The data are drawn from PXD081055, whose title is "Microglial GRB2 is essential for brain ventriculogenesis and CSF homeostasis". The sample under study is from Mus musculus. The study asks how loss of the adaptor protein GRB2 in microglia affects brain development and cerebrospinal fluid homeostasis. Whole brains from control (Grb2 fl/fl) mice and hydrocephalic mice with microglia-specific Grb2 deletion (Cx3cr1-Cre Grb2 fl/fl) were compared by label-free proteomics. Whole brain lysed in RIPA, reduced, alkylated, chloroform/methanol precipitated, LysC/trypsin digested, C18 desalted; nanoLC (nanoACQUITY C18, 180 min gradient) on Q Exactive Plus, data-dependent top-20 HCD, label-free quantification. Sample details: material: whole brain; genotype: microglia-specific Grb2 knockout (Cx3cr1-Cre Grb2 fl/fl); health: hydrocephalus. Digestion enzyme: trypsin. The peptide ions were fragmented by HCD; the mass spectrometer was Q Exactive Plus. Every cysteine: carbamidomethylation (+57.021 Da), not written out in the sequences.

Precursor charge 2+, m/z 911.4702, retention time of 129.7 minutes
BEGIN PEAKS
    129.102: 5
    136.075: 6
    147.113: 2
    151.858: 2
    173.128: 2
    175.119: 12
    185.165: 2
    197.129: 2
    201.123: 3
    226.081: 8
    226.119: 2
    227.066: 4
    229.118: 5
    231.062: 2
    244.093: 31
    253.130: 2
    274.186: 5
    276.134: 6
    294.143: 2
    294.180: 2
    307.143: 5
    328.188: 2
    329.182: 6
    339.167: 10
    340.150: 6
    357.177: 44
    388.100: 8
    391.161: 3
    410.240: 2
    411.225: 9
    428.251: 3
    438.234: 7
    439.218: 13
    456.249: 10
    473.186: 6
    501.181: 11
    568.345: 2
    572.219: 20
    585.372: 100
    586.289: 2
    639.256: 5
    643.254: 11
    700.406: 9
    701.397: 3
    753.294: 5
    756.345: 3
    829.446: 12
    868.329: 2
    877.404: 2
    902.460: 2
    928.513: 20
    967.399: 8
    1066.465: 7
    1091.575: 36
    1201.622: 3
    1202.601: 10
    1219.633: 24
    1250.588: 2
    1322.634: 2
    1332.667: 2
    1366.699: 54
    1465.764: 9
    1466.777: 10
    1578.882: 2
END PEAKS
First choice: QDLVFQYVEDPTIVR (99%)
Modified residues: none
Calculated monoisotopic mass: 1820.9309 Da
Mass error: -2.8 ppm
Matched intensity: 77%
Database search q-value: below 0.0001
Protein's organism: Mus musculus
Measured neutral mass: 1820.926 Da
Residues whose order the peaks leave open: Q1-D2, P11-I13
Fragment matches:
BEGIN PEAKS
    129.102: 5 none
    136.075: 6 immonium Y
    147.113: 2 none
    151.858: 2 none
    173.128: 2 none
    175.119: 12 y1
    185.165: 2 none
    197.129: 2 none
    201.123: 3 int. DL-28
    226.081: 8 b2-18
    226.119: 2 none
    227.066: 4 b2-17
    229.118: 5 int. DL
    231.062: 2 none
    244.093: 31 b2
    253.130: 2 none
    274.186: 5 y2
    276.134: 6 int. FQ
    294.143: 2 none
    294.180: 2 none
    307.143: 5 none
    328.188: 2 int. DLV
    329.182: 6 a3
    339.167: 10 b3-18
    340.150: 6 b3-17
    357.177: 44 b3
    388.100: 8 none
    391.161: 3 none
    410.240: 2 none
    411.225: 9 none
    428.251: 3 a4
    438.234: 7 b4-18
    439.218: 13 b4-17
    456.249: 10 b4
    473.186: 6 none
    501.181: 11 none
    568.345: 2 y5-17
    572.219: 20 none
    585.372: 100 y5
    586.289: 2 b5-17
    639.256: 5 none
    643.254: 11 none
    700.406: 9 y6
    701.397: 3 none
    753.294: 5 none
    756.345: 3 none
    829.446: 12 y7
    868.329: 2 none
    877.404: 2 b7-17
    902.460: 2 precursor-18^2
    928.513: 20 y8
    967.399: 8 none
    1066.465: 7 none
    1091.575: 36 y9
    1201.622: 3 y10-18
    1202.601: 10 y10-17
    1219.633: 24 y10
    1250.588: 2 none
    1322.634: 2 none
    1332.667: 2 none
    1366.699: 54 y11
    1465.764: 9 y12
    1466.777: 10 y12 13C
    1578.882: 2 none
END PEAKS